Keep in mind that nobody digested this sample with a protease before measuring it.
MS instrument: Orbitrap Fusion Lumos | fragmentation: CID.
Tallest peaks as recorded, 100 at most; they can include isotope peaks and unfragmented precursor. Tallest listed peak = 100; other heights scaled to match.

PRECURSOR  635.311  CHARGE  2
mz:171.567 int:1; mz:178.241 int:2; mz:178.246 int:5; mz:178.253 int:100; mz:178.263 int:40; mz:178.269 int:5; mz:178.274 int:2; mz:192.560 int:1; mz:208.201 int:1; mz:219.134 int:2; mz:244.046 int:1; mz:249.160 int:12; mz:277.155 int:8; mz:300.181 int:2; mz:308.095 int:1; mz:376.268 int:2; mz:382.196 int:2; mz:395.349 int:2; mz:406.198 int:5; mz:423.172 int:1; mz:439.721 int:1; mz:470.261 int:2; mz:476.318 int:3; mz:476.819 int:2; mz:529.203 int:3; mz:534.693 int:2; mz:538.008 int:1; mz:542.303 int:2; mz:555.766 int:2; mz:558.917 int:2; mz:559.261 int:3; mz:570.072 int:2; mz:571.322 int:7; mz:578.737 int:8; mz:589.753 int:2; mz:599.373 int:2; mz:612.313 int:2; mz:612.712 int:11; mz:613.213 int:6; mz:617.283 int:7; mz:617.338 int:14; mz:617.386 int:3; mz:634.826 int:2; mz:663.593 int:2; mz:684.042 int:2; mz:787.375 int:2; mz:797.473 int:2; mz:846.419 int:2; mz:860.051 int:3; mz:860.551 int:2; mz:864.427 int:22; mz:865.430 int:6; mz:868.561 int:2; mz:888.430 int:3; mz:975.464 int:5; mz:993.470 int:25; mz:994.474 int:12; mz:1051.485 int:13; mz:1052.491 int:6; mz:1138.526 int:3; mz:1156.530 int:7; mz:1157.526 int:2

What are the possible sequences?
IYEPHFTYSL (99%)

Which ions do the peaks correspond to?
y2 219.134
y3 382.196
y7 864.427
y8 993.470
y9 1156.530
b2 277.155
b3 406.198
b6 787.375
b7 888.430
b8 1051.485
b9 1138.526
y5-H2O 612.313
y7-H2O 846.419
y8-H2O 975.464
a2 249.160
y7 iso1 865.430
y8 iso1 994.474
b8 iso1 1052.491
y9 iso1 1157.526

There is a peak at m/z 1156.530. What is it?
m/z 1156.530 = y9; the last 9 residues (YEPHFTYSL), charge 1+.